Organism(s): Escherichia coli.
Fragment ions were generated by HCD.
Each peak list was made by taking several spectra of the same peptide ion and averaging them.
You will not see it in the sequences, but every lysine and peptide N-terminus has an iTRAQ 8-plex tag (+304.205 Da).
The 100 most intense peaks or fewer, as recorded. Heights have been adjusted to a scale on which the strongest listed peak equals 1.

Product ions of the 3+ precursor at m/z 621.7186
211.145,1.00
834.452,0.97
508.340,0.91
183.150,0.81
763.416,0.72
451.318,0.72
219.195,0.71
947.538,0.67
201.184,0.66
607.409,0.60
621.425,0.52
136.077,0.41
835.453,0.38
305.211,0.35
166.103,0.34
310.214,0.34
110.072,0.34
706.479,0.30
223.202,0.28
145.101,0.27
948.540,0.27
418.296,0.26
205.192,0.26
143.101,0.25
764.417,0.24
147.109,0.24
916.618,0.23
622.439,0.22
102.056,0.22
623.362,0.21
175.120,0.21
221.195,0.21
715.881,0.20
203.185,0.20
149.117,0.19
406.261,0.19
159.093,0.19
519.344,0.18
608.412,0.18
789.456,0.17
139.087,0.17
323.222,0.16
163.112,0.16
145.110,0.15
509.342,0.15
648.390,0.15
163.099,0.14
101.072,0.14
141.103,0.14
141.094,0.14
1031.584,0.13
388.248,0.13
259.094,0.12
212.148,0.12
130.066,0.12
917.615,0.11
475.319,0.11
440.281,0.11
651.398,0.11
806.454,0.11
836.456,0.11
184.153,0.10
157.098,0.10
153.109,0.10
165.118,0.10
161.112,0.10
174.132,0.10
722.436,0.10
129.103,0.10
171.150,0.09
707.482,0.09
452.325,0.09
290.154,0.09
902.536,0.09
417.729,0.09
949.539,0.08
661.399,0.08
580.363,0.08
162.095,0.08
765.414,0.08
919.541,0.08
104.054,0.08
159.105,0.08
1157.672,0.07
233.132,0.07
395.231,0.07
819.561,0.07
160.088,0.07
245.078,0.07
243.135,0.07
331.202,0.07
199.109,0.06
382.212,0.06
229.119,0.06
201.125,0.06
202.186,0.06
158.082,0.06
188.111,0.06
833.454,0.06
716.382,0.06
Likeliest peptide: TLEDAIPLVVGK
Conf.: 99%
Modified residues: only the fixed ones
Elemental formula: C71[13C]14H147N19[15N]2O24
Bonds covered: 11 of 11
Species: Escherichia coli
Order taken from the database: none
Fragment matches: 451.318 -> y1, 508.340 -> y2, 607.409 -> y3, 706.479 -> y4, 819.561 -> y5, 916.618 -> y6, 406.261 -> b1, 519.344 -> b2, 648.390 -> b3, 763.416 -> b4, 834.452 -> b5, 947.538 -> b6, 1157.672 -> b8, 806.454 -> a5, 919.541 -> a6, 310.214 -> internal PLV, 102.056 -> E immonium, 305.211 -> intact tag, 452.325 -> y1 13C, 509.342 -> y2 13C, 608.412 -> y3 13C, 707.482 -> y4 13C, 764.417 -> b4 13C, 765.414 -> b4 13C2, 835.453 -> b5 13C, 836.456 -> b5 13C2, 917.615 -> y6 13C, 948.540 -> b6 13C, 949.539 -> b6 13C2